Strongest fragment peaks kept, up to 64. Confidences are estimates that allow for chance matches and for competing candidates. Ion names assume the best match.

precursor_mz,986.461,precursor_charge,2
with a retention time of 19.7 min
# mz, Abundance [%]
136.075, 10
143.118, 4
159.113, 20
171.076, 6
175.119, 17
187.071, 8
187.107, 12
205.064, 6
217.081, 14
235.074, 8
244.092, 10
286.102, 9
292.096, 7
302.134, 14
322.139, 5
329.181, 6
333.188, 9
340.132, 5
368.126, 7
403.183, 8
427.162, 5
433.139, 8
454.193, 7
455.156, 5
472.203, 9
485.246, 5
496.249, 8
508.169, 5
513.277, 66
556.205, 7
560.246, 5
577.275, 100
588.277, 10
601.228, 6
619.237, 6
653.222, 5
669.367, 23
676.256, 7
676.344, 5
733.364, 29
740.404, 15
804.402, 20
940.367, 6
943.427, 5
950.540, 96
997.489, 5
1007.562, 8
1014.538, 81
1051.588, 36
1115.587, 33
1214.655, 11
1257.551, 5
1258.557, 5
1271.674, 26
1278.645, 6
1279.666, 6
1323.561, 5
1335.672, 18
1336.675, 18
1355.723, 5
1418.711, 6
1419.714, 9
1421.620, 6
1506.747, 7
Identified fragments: 136.08 Y immonium, 159.11 a2, 175.12 y1, 187.11 b2, 205.06 M(ox)G internal, 217.08 DT internal, 235.07 SM(ox) internal, 292.10 SM(ox)G internal, 302.13 b3, 322.14 GYT internal, 333.19 y3, 368.13 M(ox)GY internal, 403.18 b4, 455.16 SM(ox)GY internal, 472.20 b5-H2O, 513.28 y5-CH4SO, 560.25 y5-NH3, 577.28 y5, 619.24 b6-H2O, 669.37 y7-CH4SO, 676.26 b7-H2O, 676.34 y6, 733.36 y7, 740.40 y8-CH4SO, 804.40 y8, 940.37 b9-H2O, 950.54 y10-CH4SO, 1014.54 y10, 1051.59 y11-CH4SO, 1115.59 y11, 1214.66 y12-CH4SO, 1271.67 y13-CH4SO, 1278.65 y12, 1335.67 y13, 1336.68 y13 13C, 1418.71 y14-CH4SO, 1419.71 y14-CH4SO 13C
Peptide candidates:
- SVDTSM(ox)GYTPLAGVPM(ox)GTR: very high, 99%
Mods: oxidation on M6 and oxidation on M16
Elemental formula: C82H134N22O30S2
Theoretical neutral mass: 1970.9078 Da
Bonds covered: 13 of 18

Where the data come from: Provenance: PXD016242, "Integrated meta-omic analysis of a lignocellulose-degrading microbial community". The sample: organism: SEM1b microbial consortium (Ruminiclostridium thermocellum, Coprothermobacter proteolyticus, Methanothermobacter thermautotrophicus and others); material: cells from culture; medium: spruce cellulose medium; time: 18 h. The proteins had been digested by trypsin. The instrument in this experiment was Q Exactive; ions were fragmented by HCD.